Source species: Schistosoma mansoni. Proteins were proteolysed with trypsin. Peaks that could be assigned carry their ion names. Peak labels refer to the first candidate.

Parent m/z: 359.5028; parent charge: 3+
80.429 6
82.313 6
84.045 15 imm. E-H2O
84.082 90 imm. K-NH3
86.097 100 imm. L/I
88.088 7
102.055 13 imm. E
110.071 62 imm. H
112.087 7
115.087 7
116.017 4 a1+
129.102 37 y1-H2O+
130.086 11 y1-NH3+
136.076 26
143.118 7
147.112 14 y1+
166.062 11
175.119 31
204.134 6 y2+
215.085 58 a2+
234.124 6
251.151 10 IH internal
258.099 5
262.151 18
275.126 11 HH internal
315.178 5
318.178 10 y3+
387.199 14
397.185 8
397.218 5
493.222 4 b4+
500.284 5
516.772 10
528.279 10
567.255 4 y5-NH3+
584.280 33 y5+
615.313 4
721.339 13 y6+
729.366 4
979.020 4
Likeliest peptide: C[Pyro-carbamidomethyl]VIHHENGK
Estimated confidence: 0.70
Neutral mass: 1075.487 Da